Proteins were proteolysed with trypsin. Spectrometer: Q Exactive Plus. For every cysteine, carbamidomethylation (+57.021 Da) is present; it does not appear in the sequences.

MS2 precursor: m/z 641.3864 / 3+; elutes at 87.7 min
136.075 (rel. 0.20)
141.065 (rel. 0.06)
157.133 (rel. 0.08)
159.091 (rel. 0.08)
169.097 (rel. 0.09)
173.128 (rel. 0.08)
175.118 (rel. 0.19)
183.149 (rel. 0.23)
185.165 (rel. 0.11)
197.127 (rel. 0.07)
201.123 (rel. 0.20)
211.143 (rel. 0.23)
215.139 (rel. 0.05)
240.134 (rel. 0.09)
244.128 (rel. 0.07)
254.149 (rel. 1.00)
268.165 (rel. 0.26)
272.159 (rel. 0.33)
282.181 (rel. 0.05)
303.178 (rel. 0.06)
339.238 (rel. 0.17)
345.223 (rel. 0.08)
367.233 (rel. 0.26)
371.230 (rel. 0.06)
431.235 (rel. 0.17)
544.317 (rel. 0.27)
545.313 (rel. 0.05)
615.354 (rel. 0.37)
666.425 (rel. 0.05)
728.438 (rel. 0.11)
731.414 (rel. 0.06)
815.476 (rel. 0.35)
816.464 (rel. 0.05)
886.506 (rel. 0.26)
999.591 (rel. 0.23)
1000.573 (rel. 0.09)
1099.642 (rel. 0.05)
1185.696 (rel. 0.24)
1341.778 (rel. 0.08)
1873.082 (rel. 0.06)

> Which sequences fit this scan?
GTLVPLGVSVLASLALQQR
Match confidence: 0.99
Could also be: none

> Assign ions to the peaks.
175.118 y1, 303.178 y2, 431.235 y3, 544.317 y4, 615.354 y5, 728.438 y6, 815.476 y7, 886.506 y8, 999.591 y9, 1185.696 y11, 1341.778 y13, 272.159 b3, 371.230 b4, 141.065 b2-H2O, 254.149 b3-H2O, 173.128 internal SL-CO, 183.149 internal PL-CO, 197.127 internal VP, 201.123 internal SL, 211.143 internal PL, 215.139 internal TL, 244.128 internal GVS, 268.165 internal PLG, 367.233 internal VPLG